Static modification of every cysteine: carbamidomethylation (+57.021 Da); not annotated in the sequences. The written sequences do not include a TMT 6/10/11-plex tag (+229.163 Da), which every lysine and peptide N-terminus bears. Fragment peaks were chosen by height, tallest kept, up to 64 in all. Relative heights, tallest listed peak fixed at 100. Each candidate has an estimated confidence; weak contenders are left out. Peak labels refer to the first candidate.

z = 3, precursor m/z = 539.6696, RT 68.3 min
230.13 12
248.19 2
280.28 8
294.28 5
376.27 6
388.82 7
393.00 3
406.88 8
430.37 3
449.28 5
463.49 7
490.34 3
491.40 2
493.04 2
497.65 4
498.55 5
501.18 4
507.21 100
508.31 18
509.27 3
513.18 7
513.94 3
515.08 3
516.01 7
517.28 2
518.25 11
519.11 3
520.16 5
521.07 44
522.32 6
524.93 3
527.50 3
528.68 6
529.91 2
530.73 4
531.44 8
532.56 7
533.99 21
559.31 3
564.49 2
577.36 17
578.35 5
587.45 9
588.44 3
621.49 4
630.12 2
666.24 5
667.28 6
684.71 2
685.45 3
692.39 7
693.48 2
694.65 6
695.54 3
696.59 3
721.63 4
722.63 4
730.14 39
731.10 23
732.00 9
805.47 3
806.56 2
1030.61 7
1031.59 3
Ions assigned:
376.27 → y1
490.34 → y2
577.36 → y3
692.39 → y4
805.47 → y5
1030.61 → y7
587.45 → b1
521.07 → b5^2+
621.49 → b7^2+
507.21 → y7-18^2+ or y7-17^2+
533.99 → precursor-18^3+
578.35 → y3 isotope
588.44 → b1 isotope
693.48 → y4 isotope
806.56 → y5 isotope
1031.59 → y7 isotope
Peptide: KPQIDSNK - 99%
Formula: C63[13C]12H128N15[15N]3O20
Precursor mass error: +0.2 ppm
Protein match: Inositol 1,4,5-trisphosphate-gated calcium channel ITPR2 (ITPR2, Q14571)
Protein positions: 1168-1175
Organism: Homo sapiens
Measured neutral mass: 1615.987 Da

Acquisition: Sample: Homo sapiens. Proteolysis was carried out with trypsin. The peptide ions were fragmented by CID; the mass spectrometer was Orbitrap Fusion. Fragment masses are of low resolution, good to about 0.5 m/z.